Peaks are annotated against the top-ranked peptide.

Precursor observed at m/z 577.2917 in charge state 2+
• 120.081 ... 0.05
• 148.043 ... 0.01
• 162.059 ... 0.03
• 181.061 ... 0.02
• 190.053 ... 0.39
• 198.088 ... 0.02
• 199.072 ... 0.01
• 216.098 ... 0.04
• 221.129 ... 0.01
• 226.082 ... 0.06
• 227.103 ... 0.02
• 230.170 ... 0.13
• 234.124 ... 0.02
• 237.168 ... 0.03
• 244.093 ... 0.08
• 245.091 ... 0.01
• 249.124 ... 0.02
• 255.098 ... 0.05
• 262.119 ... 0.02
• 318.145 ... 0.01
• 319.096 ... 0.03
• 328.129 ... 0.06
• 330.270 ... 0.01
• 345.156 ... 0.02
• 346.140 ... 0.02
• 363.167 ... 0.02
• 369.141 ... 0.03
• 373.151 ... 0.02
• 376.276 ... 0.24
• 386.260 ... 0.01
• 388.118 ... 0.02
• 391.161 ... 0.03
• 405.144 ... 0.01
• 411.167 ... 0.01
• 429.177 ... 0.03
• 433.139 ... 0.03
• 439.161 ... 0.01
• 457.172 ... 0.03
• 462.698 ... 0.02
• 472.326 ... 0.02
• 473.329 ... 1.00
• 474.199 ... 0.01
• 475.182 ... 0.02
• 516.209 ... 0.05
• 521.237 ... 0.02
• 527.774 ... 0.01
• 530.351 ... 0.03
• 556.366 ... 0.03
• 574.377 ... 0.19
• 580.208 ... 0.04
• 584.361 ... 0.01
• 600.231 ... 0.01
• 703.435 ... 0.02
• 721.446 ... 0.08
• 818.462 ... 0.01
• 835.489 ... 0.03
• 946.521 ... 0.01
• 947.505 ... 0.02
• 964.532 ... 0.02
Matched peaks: 120.081 is immonium F; 162.059 is a1; 190.053 is b1; 216.098 is int EN-CO; 221.129 is int FT-CO; 226.082 is int EN-H2O; 230.170 is cleaved tag; 234.124 is int NF-CO; 244.093 is int EN; 249.124 is int FT; 255.098 is b2-CH4SO; 262.119 is int NF; 319.096 is b2; 345.156 is int NFT-H2O; 363.167 is int NFT; 369.141 is b3-CH4SO; 373.151 is int ENF-H2O; 376.276 is y1; 391.161 is int ENF; 405.144 is a3; 433.139 is b3; 473.329 is y2; 516.209 is b4-CH4SO; 556.366 is y3-H2O; 574.377 is y3; 580.208 is b4; 703.435 is y4-H2O; 721.446 is y4; 818.462 is y5-NH3; 835.489 is y5; 946.521 is y6-H2O; 947.505 is y6-NH3; 964.532 is y6
Peptide matches: {"(ac)-M(ox)ENFTPK(tmt)": 0.99}
PTMs: acetylation on the N-terminus, oxidation on M1 and a TMT 6/10/11-plex tag on K7; Calculated mass: 1152.5688 Da; Precursor error: +0.0 ppm; Share of listed intensity explained: 85%; Source protein: Spectrin alpha chain (alpha-Spec, P13395); Position in protein: 1-7

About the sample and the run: The sample was prepared from Drosophila melanogaster. Sample details: run type: fraction series; strain: w1118; material: thorax (skeletal muscle), male; mixed conditions: age 1 week and 8 weeks; fraction: 12. The protease here was trypsin. Acquisition: HCD on Orbitrap Fusion.